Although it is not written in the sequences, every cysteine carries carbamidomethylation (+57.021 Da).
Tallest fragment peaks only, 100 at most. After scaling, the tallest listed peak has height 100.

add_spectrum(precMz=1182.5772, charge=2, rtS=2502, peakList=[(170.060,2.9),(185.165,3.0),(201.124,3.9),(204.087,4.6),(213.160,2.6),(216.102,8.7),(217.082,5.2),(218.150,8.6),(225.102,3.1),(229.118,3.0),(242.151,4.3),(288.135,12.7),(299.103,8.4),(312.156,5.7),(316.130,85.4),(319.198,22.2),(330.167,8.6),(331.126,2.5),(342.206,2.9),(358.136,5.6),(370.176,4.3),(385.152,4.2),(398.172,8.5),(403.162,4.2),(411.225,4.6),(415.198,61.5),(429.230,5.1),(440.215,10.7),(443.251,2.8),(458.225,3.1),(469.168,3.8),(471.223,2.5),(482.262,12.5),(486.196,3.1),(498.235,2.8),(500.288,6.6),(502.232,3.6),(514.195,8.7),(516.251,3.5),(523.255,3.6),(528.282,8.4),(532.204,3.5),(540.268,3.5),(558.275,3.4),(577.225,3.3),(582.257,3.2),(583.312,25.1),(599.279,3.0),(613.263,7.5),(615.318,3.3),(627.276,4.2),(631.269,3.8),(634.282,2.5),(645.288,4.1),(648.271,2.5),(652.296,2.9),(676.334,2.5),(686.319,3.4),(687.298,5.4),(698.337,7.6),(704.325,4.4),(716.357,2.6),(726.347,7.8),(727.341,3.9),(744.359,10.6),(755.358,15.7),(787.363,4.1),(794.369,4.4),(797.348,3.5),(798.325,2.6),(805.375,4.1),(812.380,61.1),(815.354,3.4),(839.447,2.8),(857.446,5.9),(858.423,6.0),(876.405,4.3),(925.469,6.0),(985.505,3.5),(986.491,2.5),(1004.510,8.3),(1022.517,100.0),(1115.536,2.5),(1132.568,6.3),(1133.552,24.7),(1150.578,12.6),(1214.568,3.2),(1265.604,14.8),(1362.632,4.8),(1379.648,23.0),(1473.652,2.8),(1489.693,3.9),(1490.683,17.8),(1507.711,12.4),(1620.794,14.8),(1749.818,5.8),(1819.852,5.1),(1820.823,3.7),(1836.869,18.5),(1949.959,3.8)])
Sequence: WEVISELQNDQPIGGDTYTAK - 99%
Elemental formula: C104H158N26O37
Theoretical neutral mass: 2363.1281 Da
Precursor error: +5.0 ppm
Explained intensity: 79%
Bond coverage: 18 of 20
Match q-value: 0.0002
Precursor neutral mass: 2363.140 Da
Residues whose order the peaks leave open: W1-E2, A20-K21
Explained peaks:
185.17,internal-VI-CO
201.12,y2-NH3
213.16,internal-VI
217.08,internal-SE
218.15,y2
229.12,internal-EV
242.15,internal-LQ
288.14,a2
312.16,internal-ISE-H2O
316.13,b2
319.20,y3
330.17,internal-ISE
331.13,internal-GGDT
342.21,internal-EVI
358.14,internal-QND
415.20,b3
440.22,internal-PIGGD
443.25,internal-ISEL
458.23,internal-SELQ
471.22,internal-LQND
482.26,y4
486.20,internal-QNDQ
500.29,a4
528.28,b4
583.31,y5
615.32,b5
698.34,y6
726.35,b6-H2O
744.36,b6
755.36,y7
794.37,y8-H2O
812.38,y8
857.45,b7
925.47,y9
985.51,b8
1004.51,y10-H2O
1022.52,y10
1132.57,y11-H2O
1133.55,y11-NH3
1150.58,y11
1214.57,b10
1265.60,y12
1362.63,y13-NH3
1379.65,y13
1489.69,y14-H2O
1490.68,y14-NH3
1507.71,y14
1620.79,y15
1749.82,y16
1819.85,y17-NH3
1836.87,y17
1949.96,y18

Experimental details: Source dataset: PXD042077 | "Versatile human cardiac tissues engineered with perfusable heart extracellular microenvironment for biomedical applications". Sample species: Sus scrofa domesticus. Experimental condition: material: decellularized heart extracellular matrix hydrogel. Cleavage enzyme: trypsin. Note that the data were acquired on Q Exactive HF with HCD fragmentation.